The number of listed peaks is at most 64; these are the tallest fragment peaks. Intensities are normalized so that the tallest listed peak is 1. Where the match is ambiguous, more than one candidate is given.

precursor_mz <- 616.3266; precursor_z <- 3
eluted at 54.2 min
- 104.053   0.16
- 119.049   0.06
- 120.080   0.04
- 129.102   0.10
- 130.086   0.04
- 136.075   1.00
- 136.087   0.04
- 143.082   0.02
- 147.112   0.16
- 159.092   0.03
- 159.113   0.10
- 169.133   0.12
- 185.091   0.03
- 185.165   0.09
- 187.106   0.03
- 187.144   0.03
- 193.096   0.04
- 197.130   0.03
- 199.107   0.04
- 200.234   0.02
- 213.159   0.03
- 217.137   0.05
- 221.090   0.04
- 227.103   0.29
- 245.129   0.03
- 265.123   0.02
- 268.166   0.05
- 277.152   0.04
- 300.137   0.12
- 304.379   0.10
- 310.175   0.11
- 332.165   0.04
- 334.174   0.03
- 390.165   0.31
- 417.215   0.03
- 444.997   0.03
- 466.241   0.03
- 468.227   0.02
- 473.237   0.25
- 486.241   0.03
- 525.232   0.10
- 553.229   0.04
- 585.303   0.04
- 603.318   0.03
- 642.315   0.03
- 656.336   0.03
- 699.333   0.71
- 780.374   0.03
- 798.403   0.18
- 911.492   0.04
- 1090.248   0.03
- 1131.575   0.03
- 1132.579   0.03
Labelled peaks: 147.112 [y1], 310.175 [y2], 473.237 [y3], 699.333 [y5], 798.403 [y6], 911.492 [y7], 1131.575 [y9], 187.106 [b2], 603.318 [b6], 129.102 [y1-H2O], 130.086 [y1-NH3], 300.137 [b3-H2O], 585.303 [b6-H2O], 159.113 [a2], 169.133 [int(VP-CO)], 185.165 [int(IV-CO)], 193.096 [int(GY-CO)], 197.130 [int(VP)], 199.107 [int(PE-CO)], 213.159 [int(IV)], 217.137 [int(ML-CO)], 221.090 [int(GY)], 227.103 [int(PE)], 245.129 [int(ML)], 277.152 [int(YI)], 332.165 [int(SML)], 334.174 [int(IGY)], 390.165 [int(PEY)], 417.215 [int(MLAT)], 553.229 [int(PEYY)], 104.053 [imm(M)], 136.075 [imm(Y)], 1132.579 [y9 isotope]
Call: VSMLATIGYIVPEYYK
Confidence: almost certain
Next best: none
Modified residues: none | Theoretical neutral mass: 1845.9587 Da | Mass error: -0.4 ppm | Share of listed intensity explained: 85% | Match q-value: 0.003 | Protein match: Uncharacterized protein (PCOR1329_LOCUS7763, A0ABN9Q3V9) | Protein positions: 329-344 | Observed mass: 1845.958 Da

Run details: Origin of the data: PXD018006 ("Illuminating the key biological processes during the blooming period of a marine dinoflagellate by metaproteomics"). Sample organism: Prorocentrum donghaiense. Proteins were cut into peptides with trypsin. Fragment spectra were generated by HCD and measured on Q Exactive HF.